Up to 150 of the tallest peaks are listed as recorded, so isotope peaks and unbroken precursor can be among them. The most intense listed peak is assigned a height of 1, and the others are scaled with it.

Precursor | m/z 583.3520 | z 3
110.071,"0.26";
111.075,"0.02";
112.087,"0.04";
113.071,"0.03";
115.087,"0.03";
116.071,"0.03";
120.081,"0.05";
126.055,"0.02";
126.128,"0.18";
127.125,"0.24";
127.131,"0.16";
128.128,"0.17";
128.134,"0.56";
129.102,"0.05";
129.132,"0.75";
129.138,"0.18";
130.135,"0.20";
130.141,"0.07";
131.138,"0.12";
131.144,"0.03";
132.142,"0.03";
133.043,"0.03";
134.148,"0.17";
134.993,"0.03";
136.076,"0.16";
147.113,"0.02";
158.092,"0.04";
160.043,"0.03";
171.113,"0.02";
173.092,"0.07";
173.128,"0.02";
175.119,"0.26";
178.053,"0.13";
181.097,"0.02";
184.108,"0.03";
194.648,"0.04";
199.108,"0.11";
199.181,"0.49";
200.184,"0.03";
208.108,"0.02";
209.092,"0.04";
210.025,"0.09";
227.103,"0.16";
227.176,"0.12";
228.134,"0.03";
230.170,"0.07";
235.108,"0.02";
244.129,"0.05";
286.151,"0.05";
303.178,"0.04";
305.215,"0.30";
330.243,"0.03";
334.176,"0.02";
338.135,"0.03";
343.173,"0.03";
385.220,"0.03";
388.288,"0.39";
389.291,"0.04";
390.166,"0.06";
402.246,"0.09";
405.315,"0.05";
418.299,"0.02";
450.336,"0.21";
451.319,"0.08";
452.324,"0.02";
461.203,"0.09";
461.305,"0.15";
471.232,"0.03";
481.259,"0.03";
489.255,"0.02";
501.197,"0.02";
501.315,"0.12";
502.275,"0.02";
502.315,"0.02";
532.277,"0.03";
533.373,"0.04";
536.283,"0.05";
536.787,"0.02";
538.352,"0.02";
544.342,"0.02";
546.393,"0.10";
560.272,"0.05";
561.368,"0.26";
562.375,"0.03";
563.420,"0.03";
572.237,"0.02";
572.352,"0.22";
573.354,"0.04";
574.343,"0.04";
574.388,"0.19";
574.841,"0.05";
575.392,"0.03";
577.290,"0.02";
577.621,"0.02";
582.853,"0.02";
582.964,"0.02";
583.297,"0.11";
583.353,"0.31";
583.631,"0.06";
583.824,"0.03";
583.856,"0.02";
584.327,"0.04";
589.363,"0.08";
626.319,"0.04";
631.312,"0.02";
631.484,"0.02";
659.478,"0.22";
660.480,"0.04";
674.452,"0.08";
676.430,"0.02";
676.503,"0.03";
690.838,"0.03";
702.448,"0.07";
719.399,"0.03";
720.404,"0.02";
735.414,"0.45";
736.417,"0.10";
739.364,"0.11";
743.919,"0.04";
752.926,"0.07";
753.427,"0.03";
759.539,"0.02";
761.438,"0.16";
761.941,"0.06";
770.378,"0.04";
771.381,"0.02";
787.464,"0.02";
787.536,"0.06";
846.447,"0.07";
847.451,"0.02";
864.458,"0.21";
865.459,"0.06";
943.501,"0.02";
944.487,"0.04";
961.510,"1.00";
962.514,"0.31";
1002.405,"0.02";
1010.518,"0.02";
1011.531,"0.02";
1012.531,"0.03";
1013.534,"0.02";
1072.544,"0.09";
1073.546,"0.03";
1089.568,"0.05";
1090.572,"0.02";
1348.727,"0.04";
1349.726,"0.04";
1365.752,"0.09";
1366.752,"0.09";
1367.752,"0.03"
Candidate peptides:
* IIK(tmtpro)QPEYAVVQR, 0.99
PTMs: a TMTpro tag on K3
Elemental formula: C74[13C]7H135N19[15N]2O21
Monoisotopic mass: 1747.0317 Da
Mass error: +1.4 ppm
Share of listed intensity explained: 71%
Bond coverage: 10 of 11
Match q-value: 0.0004
Protein: Neuronal cell adhesion molecule (Nrcam, Q810U4)
Residues: 542-553
Taxon: Mus musculus
Observed mass: 1747.034 Da
Assigned peaks:
112.087: R-NH3 immonium
126.128: reporter
127.125: reporter
127.131: reporter
128.128: reporter
128.134: reporter
129.132: reporter
129.138: reporter
130.135: reporter
130.141: reporter
131.138: reporter
131.144: reporter
132.142: reporter
134.148: reporter
136.076: Y immonium
158.092: y1-NH3
171.113: AV internal
175.119: y1
199.108: PE-CO internal
199.181: a2
200.184: a2 isotope
209.092: PE-H2O internal
227.103: PE internal
227.176: b2
228.134: VQ internal
235.108: YA internal
286.151: y2-NH3
303.178: y2
305.215: whole tag
330.243: b3++
334.176: YAV internal
385.220: y3-NH3
390.166: PEY internal
402.246: y3
461.203: PEYA internal
481.259: y8++
501.315: y4
502.315: y4 isotope
533.373: K(tmtpro)Q-CO internal
536.283: y9-H2O++
536.787: y9-H2O++ isotope
546.393: IK(tmtpro) internal
560.272: PEYAV internal
561.368: K(tmtpro)Q internal
562.375: K(tmtpro)Q internal isotope
572.352: y5
573.354: y5 isotope
583.353: parent+++
631.484: a3
659.478: b3
660.480: b3 isotope
674.452: IK(tmtpro)Q internal
735.414: y6
736.417: y6 isotope
752.926: y10-NH3++
753.427: y10-NH3++ isotope
759.539: a4
761.438: y10++
761.941: y10++ isotope
787.464: b11++
787.536: b4
846.447: y7-H2O
847.451: y7-H2O isotope
864.458: y7
865.459: y7 isotope
943.501: y8-H2O
944.487: y8-NH3
961.510: y8
962.514: y8 isotope
1072.544: y9-NH3
1073.546: y9-NH3 isotope
1089.568: y9
1090.572: y9 isotope

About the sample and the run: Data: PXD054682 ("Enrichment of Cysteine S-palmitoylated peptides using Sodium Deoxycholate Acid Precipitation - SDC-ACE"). The study's record names Acyrthosiphon pisum and Mus musculus. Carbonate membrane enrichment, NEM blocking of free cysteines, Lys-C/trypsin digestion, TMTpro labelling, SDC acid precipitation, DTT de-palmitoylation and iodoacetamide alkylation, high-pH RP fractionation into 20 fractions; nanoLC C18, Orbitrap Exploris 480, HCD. The sample: material: tissue membrane protein fraction (pooled TMT mix of six tissues); tmt channels: kidney, heart, brain, liver, brown adipose tissue, white adipose tissue (2 replicates each), tissue mixture; extract: SDC-ACE enriched de-palmitoylated peptides; method: TMTpro labelling, high pH RP fractionation, Orbitrap Exploris 480, HCD; fraction: high pH fraction 05. Digest: trypsin. The experiment used HCD for fragmentation.